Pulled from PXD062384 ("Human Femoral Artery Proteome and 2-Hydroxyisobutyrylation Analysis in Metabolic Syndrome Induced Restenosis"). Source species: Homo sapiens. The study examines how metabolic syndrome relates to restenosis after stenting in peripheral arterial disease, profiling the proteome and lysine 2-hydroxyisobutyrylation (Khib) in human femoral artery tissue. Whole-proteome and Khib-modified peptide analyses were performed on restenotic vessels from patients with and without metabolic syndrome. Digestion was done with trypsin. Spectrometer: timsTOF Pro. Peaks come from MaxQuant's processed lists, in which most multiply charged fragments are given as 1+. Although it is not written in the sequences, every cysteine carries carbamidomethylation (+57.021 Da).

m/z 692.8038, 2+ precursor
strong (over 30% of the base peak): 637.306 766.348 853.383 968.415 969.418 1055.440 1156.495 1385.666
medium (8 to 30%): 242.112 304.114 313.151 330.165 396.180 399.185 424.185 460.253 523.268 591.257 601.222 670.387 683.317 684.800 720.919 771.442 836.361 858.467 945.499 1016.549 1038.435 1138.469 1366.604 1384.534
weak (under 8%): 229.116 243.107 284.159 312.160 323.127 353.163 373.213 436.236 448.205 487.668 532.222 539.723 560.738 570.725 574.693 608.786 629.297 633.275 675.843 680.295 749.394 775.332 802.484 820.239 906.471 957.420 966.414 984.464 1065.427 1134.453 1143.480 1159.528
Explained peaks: 1156.495 = y10, 1055.440 = y9, 853.383 = y7, 766.348 = y6, 969.418 = y8 M+1, 637.306 = y5, 968.415 = y8, 399.185 = b4-H2O, 1138.469 = y10-H2O, 523.268 = y4, 330.165 = b3, 836.361 = y7-NH3, 304.114 = int. TSD, 229.116 = b2, 312.160 = b3-H2O, 532.222 = b5, 436.236 = y3
Ranked matches:
#1 DITSDSENSNFR, probability 0.99
Chemical formula: C55H85N17O25 | Calculated monoisotopic mass: 1383.5903 Da | Bond coverage: 8 of 11 | From protein: Tumor necrosis factor receptor superfamily member 6 (FAS, P25445) | Precursor neutral mass: 1383.593 Da | Order not shown by the fragments: D1-I2, N10-R12